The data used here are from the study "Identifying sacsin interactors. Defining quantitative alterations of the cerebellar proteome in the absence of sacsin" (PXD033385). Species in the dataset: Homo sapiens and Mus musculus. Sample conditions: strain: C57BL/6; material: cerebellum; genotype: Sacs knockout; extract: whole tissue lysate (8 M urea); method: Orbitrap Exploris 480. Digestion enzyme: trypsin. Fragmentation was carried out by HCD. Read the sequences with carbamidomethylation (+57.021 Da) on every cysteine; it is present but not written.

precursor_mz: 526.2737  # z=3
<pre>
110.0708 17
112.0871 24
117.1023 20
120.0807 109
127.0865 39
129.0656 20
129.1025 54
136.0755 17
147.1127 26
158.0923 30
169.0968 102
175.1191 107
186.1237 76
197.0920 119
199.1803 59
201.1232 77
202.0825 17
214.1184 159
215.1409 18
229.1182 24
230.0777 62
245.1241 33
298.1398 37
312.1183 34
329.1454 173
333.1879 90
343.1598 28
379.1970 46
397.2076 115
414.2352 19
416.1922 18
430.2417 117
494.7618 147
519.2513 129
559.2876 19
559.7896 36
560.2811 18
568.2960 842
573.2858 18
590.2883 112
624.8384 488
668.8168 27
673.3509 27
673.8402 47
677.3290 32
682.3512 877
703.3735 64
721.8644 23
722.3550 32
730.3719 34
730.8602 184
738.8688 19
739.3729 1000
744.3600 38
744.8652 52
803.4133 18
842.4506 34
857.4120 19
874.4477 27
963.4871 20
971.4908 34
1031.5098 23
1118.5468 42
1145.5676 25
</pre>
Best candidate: VNDIFERIAGEASR (prob. 0.99)
Modifications: none | Mass error: -0.8 ppm | Matched intensity: 84% | Bonds covered: 11 of 13 | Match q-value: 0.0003 | Stretches of unproven order: G10-E11, A12-S13
Annotation: 112.0871 [R-NH3 immonium], 120.0807 [F immonium], 129.0656 [internal AG], 158.0923 [y1-NH3+], 175.1191 [y1+], 186.1237 [a2+], 197.0920 [b2-NH3+], 201.1232 [internal DI-CO], 202.0825 [internal ND-CO], 214.1184 [b2+], 229.1182 [internal DI], 230.0777 [internal ND], 245.1241 [y2-NH3+], 312.1183 [b3-NH3+], 329.1454 [b3+], 333.1879 [y3+], 343.1598 [internal NDI], 430.2417 [y8++], 494.7618 [y9++], 519.2513 [y5+], 559.2876 [y10-H2O++], 568.2960 [y10++], 590.2883 [y6+], 624.8384 [y11++], 673.3509 [y12-H2O++], 673.8402 [y12-NH3++], 682.3512 [y12++], 703.3735 [y7+], 730.3719 [y13-H2O++], 730.8602 [y13-NH3++], 739.3729 [y13++], 842.4506 [y8-NH3+], 857.4120 [b7-NH3+], 874.4477 [b7+], 971.4908 [y9-NH3+]